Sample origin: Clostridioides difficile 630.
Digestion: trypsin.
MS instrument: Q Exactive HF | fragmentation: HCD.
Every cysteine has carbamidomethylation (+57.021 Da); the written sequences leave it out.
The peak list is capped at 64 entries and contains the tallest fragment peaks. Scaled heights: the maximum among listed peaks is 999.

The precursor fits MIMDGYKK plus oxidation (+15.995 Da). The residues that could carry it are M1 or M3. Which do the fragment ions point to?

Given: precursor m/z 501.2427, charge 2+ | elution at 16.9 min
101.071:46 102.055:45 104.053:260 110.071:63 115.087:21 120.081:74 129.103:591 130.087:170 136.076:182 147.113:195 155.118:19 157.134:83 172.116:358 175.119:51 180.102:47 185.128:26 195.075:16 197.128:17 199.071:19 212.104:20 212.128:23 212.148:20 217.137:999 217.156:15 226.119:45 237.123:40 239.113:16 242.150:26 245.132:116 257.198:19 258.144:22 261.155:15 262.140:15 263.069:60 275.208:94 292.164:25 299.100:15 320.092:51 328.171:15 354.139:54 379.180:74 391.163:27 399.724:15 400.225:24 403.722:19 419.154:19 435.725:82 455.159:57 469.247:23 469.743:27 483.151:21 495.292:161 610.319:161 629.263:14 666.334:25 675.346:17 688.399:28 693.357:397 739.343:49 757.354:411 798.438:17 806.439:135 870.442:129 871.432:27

The position is M3, as in MIM(+15.99)DGYKK. It is M3, and not M1, that fits b2 at 245.132, y6 at 757.354 and y7 at 870.442.

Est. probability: 99%
Assigned peaks: a2 217.137 | y1-H2O 129.103 | y6 757.354 | y6-CH4SO 693.357 | imm(M) 104.053 | y1 147.113 | imm(Y) 136.076 | y1-NH3 130.087 | y4 495.292 | y5 610.319 | y7-CH4SO 806.439 | y7 870.442 | b2 245.132 | y2 275.208 | y7++ 435.725 | y6++ 379.180 | int M(+15.99)D 263.069 | int M(+15.99)DG 320.092 | y6-H2O 739.343 | int YK 292.164 | p-CH4SO++ 469.247 | int M(+15.99)DGY 483.151 | y7-CH4SO++ 403.722 | y2-H2O 257.198 | b3-CH4SO 328.171